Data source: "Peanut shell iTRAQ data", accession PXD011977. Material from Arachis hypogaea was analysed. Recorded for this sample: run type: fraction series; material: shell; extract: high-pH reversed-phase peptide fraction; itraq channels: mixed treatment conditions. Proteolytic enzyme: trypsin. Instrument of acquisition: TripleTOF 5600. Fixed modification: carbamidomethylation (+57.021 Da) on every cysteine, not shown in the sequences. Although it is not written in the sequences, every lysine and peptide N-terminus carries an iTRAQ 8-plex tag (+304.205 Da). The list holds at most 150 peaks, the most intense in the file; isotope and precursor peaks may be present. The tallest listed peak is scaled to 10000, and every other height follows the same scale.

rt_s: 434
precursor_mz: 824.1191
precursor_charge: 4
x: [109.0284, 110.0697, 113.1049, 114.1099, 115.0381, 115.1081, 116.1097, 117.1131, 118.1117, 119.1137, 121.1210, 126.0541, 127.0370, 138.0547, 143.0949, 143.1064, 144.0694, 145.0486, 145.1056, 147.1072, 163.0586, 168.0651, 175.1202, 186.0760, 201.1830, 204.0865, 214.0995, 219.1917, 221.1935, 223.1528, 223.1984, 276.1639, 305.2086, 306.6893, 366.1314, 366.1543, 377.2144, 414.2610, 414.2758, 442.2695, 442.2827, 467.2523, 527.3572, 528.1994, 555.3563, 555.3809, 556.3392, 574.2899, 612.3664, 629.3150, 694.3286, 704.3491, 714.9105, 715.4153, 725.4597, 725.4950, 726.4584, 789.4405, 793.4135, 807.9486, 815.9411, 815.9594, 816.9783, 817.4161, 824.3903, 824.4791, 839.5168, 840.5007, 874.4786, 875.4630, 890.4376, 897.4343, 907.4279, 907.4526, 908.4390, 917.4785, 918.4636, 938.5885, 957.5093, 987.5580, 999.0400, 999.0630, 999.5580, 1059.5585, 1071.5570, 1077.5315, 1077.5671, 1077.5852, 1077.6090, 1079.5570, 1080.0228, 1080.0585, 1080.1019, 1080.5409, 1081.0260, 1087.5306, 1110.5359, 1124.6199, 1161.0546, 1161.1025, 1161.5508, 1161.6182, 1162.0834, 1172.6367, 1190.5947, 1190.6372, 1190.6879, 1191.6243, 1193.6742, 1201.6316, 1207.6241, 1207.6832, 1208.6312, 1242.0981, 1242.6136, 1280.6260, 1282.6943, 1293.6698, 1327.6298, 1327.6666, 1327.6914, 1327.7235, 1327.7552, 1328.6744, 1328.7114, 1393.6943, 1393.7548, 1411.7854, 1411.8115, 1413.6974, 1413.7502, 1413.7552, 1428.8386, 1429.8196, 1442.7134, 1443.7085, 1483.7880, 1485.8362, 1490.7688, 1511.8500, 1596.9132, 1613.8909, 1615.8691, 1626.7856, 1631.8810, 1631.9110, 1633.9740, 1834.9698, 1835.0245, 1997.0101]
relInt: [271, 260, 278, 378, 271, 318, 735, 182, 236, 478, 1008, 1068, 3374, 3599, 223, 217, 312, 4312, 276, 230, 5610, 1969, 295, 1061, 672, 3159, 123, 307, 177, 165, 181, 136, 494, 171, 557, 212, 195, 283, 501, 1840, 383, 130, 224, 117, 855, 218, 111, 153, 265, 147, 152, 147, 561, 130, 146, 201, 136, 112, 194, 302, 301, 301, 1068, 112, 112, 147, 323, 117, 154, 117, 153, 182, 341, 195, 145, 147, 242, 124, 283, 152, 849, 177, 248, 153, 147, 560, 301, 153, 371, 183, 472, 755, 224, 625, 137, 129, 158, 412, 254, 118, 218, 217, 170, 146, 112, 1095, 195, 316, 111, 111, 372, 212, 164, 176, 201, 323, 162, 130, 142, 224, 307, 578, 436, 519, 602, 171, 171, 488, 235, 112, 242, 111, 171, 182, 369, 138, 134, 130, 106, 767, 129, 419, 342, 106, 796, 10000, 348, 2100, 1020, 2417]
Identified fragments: y1 (175.12); y3 (377.21); y8 (874.48); b1 (442.27); b2 (555.36); b3 (612.37); b3++ (306.69); b5 (839.52); a1 (414.28); a2 (527.36); HexNAc fragment (138.05); HexNAc-2H2O (168.07); HexNAc-H2O (186.08); HexNAc (204.09); Y0++ (714.91); Y3++ (999.04); Y4++ (1080.06); Y5++ (1161.05); Y0 (1428.84); Y1 (1631.91); Y2 (1834.97); Y3 (1997.01); immonium H (110.07); reporter ion (113.10); reporter ion (114.11); reporter ion (115.11); reporter ion (116.11); reporter ion (117.11); reporter ion (118.11); reporter ion (119.11); reporter ion (121.12); Y0++ iso1 (715.42); Y5++ iso1 (1161.55)
Sequence: HIGINVN(+1864.63)TTR
ID confidence: 90%
PTMs: an N-glycan of composition HexNAc2Hex9 on N7
Protein's organism: Arachis hypogaea
Order taken from the database: I4-N5, V6-N7